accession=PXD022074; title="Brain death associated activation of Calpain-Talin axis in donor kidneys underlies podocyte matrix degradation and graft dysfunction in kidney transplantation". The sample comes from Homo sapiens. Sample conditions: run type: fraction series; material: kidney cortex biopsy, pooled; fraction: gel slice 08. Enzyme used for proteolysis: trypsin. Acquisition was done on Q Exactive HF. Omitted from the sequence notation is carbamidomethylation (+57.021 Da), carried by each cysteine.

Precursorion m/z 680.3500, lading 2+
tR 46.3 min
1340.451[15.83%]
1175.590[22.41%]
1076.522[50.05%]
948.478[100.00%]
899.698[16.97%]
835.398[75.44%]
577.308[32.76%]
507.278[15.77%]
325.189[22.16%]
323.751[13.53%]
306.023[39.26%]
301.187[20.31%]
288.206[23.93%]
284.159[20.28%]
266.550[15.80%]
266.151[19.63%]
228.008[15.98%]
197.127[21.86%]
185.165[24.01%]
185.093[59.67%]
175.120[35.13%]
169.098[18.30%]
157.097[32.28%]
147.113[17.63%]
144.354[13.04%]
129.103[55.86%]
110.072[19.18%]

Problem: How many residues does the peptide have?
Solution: 12 residues long.

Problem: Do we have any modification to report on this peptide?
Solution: No reportable modification.

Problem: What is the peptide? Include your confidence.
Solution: SPVQLEEAPFSR - very high, 99%

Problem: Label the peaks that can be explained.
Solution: 157.097: a2, 169.098: int AP, 175.120: y1, 185.093: b2, 197.127: int PV, 266.151: b3-H2O, 284.159: b3, 325.189: int PVQ, 577.308: y5, 835.398: y7, 948.478: y8, 1076.522: y9, 1175.590: y10